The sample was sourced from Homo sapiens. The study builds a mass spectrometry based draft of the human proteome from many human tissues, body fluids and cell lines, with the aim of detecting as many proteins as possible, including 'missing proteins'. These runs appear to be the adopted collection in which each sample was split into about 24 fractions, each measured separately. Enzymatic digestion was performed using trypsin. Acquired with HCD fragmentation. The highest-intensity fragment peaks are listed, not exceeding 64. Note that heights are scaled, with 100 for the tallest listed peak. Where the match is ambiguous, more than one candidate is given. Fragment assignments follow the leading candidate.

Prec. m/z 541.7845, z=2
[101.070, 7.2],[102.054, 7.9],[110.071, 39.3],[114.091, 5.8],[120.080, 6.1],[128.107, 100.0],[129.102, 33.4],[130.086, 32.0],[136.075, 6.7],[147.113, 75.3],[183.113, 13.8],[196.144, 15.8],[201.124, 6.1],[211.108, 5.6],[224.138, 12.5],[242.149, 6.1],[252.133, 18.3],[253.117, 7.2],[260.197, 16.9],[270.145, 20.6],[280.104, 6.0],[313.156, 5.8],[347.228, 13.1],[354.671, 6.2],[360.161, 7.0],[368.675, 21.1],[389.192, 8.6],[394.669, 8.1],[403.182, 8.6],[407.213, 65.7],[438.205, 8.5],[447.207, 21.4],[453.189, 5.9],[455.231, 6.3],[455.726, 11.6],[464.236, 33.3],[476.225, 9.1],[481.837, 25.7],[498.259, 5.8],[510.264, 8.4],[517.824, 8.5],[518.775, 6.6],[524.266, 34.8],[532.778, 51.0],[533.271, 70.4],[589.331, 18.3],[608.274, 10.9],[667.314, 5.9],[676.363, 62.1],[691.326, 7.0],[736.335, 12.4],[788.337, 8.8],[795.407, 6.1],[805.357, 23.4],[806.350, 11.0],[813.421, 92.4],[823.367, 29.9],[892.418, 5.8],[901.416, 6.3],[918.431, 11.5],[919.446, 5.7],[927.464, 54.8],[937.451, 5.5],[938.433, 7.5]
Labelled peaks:
imm Q	101.070
imm H	110.071
a_1	128.107
y_1-H2O	129.102
y_1-NH3	130.086
y_1	147.113
internal SI-H2O	183.113
internal SI	201.124
a_2	242.149
b_2-H2O	252.133
b_2-NH3	253.117
y_2	260.197
b_2	270.145
y_3	347.228
b_6-NH3++	360.161
b_6++	368.675
b_3-H2O	389.192
b_7-H2O++	403.182
y_7++	407.213
y_8-H2O++	455.231
y_8-NH3++	455.726
y_8++	464.236
b_4-H2O	476.225
precursor-H2O++	532.778
precursor-NH3++	533.271
y_5	589.331
b_5	608.274
y_6	676.363
b_6	736.335
y_7-H2O	795.407
b_7-H2O	805.357
b_7-NH3	806.350
y_7	813.421
b_7	823.367
y_8	927.464
Likeliest peptide: [Acetyl]-INHSNQSIK [firm, 99%]
PTMs: acetylation on the N-terminus
Molecular formula: C45H75N15O16
Intensity explained: 78%
Protein: Armadillo repeat-containing protein 10 (ARMC10, Q8N2F6)
Position in protein: 147-155
Measured neutral mass: 1081.554 Da
Stretches of unproven order: none